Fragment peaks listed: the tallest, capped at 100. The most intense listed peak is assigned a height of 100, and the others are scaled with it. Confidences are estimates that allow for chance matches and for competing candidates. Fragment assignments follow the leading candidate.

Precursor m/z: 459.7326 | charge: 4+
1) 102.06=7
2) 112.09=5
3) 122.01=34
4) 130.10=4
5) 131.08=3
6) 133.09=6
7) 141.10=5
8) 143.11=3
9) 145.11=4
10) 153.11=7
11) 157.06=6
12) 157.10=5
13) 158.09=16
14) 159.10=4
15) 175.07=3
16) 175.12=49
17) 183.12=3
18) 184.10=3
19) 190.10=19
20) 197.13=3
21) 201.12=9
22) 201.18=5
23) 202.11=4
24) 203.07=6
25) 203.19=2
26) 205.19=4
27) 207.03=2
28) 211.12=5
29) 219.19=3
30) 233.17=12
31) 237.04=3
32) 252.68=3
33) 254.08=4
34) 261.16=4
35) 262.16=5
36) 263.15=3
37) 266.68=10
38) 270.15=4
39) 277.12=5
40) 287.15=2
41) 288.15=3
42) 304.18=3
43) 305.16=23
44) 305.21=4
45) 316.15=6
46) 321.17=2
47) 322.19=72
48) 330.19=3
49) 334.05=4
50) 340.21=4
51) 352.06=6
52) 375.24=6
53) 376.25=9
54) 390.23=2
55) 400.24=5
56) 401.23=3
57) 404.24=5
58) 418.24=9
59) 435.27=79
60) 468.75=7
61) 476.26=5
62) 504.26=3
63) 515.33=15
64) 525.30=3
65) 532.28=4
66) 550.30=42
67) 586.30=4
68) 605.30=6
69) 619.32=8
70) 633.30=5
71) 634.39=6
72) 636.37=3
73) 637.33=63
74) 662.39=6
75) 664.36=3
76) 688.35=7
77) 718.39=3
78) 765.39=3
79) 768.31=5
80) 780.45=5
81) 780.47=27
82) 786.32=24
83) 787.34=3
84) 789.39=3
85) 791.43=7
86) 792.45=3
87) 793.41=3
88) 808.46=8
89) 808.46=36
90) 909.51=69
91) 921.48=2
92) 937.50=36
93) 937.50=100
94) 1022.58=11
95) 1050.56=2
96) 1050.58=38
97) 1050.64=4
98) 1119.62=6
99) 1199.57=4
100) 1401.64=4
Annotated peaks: y1 +R at 175.12 | y2 +F at 322.19 | y3 +L at 435.27 | y4 +D at 550.30 | y5 +S at 637.33 | y6 +C[+45.9877] at 786.32 | b1 +[+304.2054]-A at 376.25 | b2²⁺ +R at 266.68 | b3²⁺ +F at 340.21 | b4 +E at 808.46 | b5 +E at 937.50 | b6 +L at 1050.58 | b7 +C[+45.9877] at 1199.57 | b9 +SD at 1401.64 | y1-NH3 at 158.09 | y2-NH3 at 305.16 | y3-NH3 at 418.24 | y5-H2O at 619.32 | y6-H2O at 768.31 | b2-NH3 at 515.33 | b3-NH3 at 662.39 | b4-NH3 at 791.43 | a4 at 780.47 | a5 at 909.51 | internal-SD-CO at 175.07 | internal-SD at 203.07 | internal-LF-CO at 233.17 | internal-C[+45.9877]S at 237.04 | internal-LF at 261.16 | internal-FE at 277.12 | internal-SDL at 316.15 | internal-C[+45.9877]SD-H2O at 334.05 | internal-C[+45.9877]SD at 352.06 | imm. E at 102.06 | imm. R-NH3 at 112.09 | cleaved tag at 305.21
Top hit: [+304.2054]-ARFEELC[+45.9877]SDLFR
Posterior probability: 99%
Close rivals: none found
Modifications: an iTRAQ 8-plex tag on the N-terminus and methylthio (MMTS) blocking on C7 | Formula: C73[13C]7H126N21[15N]O23S2 | Backbone bonds with an ion: 11 of 11

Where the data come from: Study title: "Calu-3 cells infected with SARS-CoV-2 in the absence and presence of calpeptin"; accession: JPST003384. The sample derives from Homo sapiens. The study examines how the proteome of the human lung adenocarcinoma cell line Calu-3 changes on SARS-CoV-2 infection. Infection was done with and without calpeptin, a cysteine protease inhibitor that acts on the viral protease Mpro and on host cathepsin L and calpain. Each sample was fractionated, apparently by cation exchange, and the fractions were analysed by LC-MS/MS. Experimental condition: strain: Calu-3; material: cells. The protease used was trypsin. Instrument = TripleTOF 5600.